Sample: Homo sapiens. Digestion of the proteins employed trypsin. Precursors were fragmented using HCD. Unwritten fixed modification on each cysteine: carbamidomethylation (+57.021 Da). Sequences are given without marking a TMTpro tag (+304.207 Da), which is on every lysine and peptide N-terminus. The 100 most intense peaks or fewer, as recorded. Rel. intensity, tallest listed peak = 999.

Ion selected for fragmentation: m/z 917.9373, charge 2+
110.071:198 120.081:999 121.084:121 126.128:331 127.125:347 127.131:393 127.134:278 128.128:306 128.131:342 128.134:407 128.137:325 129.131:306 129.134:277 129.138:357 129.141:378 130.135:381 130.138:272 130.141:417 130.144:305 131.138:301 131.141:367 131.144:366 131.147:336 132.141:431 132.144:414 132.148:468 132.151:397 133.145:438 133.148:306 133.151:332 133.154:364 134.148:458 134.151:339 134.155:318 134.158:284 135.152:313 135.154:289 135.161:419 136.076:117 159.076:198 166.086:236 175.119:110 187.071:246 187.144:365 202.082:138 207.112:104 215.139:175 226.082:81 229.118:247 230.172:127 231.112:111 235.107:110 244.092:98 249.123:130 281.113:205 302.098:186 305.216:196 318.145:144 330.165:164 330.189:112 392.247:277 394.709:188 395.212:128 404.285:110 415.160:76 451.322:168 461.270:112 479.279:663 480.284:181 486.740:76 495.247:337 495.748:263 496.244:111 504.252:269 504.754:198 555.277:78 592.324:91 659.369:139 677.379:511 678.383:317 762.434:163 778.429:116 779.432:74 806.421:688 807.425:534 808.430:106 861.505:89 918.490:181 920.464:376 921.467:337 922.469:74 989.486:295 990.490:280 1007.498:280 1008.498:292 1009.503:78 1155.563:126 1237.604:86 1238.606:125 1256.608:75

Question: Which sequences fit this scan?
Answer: {"SSPTENSFTLDADF": "99%"}

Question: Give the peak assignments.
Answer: 166.086 y1; 281.113 y2; 392.247 b1; 479.279 b2; 677.379 b4; 806.421 b5; 920.464 b6; 1007.498 b7; 461.270 b2-H2O; 659.369 b4-H2O; 989.486 b7-H2O; 1237.604 b9-H2O; 778.429 a5; 302.098 int(DAD); 330.165 int(TLD); 120.081 immonium F; 305.216 cleaved tag; 126.128 reporter; 127.125 reporter; 127.131 reporter; 127.134 reporter; 128.128 reporter; 128.131 reporter; 128.134 reporter; 128.137 reporter; 129.131 reporter; 129.134 reporter; 129.138 reporter; 129.141 reporter; 130.135 reporter; 130.138 reporter; 130.141 reporter; 130.144 reporter; 131.138 reporter; 131.141 reporter; 131.144 reporter; 131.147 reporter; 132.141 reporter; 132.144 reporter; 132.148 reporter; 132.151 reporter; 133.145 reporter; 133.148 reporter; 133.151 reporter; 133.154 reporter; 134.148 reporter; 134.151 reporter; 134.155 reporter; 134.158 reporter; 135.152 reporter; 135.154 reporter; 135.161 reporter; 121.084 immonium F isotope; 480.284 b2 isotope; 678.383 b4 isotope; 779.432 a5 isotope; 807.425 b5 isotope; 808.430 b5 2nd isotope; 921.467 b6 isotope; 922.469 b6 2nd isotope; 990.490 b7-H2O isotope; 1008.498 b7 isotope; 1009.503 b7 2nd isotope; 1238.606 b9-H2O isotope

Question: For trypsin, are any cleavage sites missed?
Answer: Count: 0.

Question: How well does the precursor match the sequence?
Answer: The calculated m/z is 917.9369, so the error is +0.4 ppm.